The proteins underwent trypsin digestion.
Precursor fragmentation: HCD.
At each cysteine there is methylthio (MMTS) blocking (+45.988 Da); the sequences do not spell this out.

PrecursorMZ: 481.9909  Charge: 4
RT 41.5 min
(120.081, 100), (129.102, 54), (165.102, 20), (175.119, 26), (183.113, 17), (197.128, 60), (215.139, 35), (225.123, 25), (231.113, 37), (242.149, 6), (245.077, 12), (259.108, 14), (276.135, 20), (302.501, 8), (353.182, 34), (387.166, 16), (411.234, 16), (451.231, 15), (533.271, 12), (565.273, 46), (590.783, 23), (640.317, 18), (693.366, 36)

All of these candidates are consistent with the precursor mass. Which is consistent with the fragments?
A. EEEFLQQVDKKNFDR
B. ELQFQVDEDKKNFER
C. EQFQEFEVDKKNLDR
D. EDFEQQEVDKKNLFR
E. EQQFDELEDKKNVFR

Final answer: B, ELQFQVDEDKKNFER.

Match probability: 99%
Fragment annotation: 175.119 y1 | 451.231 y3 | 565.273 y4 | 693.366 y5 | 411.234 y6^2 | 533.271 y8^2 | 590.783 y9^2 | 640.317 y10^2 | 225.123 b2-18 | 353.182 b3-18 | 215.139 a2 | 242.149 internal LQ | 245.077 internal DE | 276.135 internal QF | 120.081 imm. F